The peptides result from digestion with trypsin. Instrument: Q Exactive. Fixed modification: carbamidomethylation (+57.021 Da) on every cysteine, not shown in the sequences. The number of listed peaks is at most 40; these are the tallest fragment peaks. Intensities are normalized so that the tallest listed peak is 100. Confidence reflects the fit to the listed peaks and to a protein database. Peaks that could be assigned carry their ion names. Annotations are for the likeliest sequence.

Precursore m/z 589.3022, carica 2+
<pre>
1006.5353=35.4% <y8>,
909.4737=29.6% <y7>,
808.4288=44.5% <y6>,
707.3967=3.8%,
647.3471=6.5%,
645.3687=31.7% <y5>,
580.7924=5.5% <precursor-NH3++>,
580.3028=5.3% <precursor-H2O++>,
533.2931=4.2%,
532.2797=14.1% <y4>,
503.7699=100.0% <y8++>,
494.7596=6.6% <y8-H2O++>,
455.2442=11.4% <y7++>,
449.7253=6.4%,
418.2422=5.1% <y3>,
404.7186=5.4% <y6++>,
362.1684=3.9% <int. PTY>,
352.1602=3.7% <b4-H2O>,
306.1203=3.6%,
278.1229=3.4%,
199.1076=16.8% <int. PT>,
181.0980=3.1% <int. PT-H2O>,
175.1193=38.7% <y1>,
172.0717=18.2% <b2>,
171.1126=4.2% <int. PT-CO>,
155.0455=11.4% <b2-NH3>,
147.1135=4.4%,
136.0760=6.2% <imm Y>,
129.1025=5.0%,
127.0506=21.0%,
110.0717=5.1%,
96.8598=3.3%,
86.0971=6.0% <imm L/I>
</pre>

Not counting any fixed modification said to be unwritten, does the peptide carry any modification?
No, none to report.

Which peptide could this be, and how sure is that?
GNPTYLNKDR (confidence 99%)

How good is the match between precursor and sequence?
The expected m/z is 589.3016, making the error +0.9 ppm.